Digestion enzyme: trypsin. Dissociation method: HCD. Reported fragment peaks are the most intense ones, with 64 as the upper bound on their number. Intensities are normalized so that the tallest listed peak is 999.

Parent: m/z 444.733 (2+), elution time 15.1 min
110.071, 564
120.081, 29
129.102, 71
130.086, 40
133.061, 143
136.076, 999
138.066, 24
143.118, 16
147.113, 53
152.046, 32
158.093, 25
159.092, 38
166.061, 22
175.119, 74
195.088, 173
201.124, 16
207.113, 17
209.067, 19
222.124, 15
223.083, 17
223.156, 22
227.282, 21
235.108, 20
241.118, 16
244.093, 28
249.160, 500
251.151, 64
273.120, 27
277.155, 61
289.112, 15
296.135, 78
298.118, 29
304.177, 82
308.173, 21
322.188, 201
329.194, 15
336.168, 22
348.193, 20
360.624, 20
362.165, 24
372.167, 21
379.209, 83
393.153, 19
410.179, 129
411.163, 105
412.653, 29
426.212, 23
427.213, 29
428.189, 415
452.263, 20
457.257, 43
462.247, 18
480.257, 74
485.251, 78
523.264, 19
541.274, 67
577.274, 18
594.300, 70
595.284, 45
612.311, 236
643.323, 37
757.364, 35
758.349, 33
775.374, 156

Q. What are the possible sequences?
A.
#1 LYAIHGTN (99%)

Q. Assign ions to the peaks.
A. 110.071 immonium H; 133.061 y1+; 136.076 immonium Y; 195.088 int HG; 207.113 int YA-CO; 223.156 int IH-CO; 235.108 int YA; 249.160 a2+; 251.151 int IH; 273.120 y3-H2O+; 277.155 b2+; 296.135 int HGT; 308.173 int IHG; 322.188 int AIH; 348.193 b3+; 379.209 int AIHG; 410.179 y4-H2O+; 411.163 y4-NH3+; 428.189 y4+; 485.251 int YAIH; 523.264 y5-H2O+; 541.274 y5+; 594.300 y6-H2O+; 595.284 y6-NH3+; 612.311 y6+; 757.364 y7-H2O+; 758.349 y7-NH3+; 775.374 y7+

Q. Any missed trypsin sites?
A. No, none.

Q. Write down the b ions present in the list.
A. b2 and b3.

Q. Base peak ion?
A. m/z 136.076 is labelled immonium Y, which refers to the immonium ion of tyrosine.